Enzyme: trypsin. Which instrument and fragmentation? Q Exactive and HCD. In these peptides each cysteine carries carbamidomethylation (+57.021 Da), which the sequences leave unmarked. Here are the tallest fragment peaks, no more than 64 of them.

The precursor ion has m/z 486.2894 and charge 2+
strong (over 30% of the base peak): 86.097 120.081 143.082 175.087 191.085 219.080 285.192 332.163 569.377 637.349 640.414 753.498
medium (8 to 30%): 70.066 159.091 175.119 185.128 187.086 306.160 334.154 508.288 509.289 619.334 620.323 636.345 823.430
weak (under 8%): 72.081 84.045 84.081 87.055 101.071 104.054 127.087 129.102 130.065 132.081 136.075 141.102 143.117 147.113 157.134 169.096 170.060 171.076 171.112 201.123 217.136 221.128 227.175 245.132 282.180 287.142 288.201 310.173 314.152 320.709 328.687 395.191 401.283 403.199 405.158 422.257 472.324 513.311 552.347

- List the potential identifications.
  {"SMIAPALLR": 0.99}

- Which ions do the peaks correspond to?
  219.080 is b2 | 569.377 is y5 | 191.085 is a2 | 86.097 is L/I immonium | 640.414 is y6 | 285.192 is y5^2 | 753.498 is y7 | 332.163 is b3 | 175.119 is y1 | 185.128 is int(IA) | 70.066 is P immonium | 157.134 is int(IA-CO) | 104.054 is M immonium | 472.324 is y4 | 403.199 is b4 | 552.347 is y5-NH3 | 320.709 is y6^2 | 217.136 is int(MI-CO) | 282.180 is int(IAP) | 401.283 is y3 | 169.096 is int(AP) | 288.201 is y2 | 314.152 is b3-H2O | 227.175 is int(LL) | 141.102 is int(AP-CO) | 245.132 is int(MI)

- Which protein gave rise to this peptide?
  Enolase (PSYICH_LOCUS1962, A0A9P0CL10), residues 82 to 90.